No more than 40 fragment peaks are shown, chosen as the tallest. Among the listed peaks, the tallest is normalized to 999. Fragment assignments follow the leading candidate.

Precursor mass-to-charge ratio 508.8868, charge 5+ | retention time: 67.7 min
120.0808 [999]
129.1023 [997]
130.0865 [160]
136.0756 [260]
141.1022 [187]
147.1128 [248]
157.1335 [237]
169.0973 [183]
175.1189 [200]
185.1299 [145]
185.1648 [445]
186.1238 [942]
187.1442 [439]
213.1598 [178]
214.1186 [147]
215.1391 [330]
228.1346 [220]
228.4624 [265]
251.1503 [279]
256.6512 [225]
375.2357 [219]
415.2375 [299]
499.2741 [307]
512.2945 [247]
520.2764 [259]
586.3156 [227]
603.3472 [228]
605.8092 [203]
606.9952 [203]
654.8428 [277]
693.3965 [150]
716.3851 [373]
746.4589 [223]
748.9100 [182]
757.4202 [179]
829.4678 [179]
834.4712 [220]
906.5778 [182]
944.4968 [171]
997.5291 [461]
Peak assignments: y1 = 147.1128, y9 = 997.5291, y9(2+) = 499.2741, y12(2+) = 693.3965, y13(2+) = 757.4202, b5 = 586.3156, y1-18 = 129.1023, y1-17 = 130.0865, y13-17(2+) = 748.9100, immonium F = 120.0808
Sequences that fit:
  KTLQDQTLVQIFKPLTHSLSDK | 0.60
  something else | 0.40
Measured neutral mass: 2539.398 Da

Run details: Sample from Homo sapiens. Experimental condition: strain: HEK-293T; material: nuclear extract; extract: mNeonGreen-Trap immunoprecipitation. Enzyme: trypsin. Data were collected with HCD fragmentation on Orbitrap Exploris 480.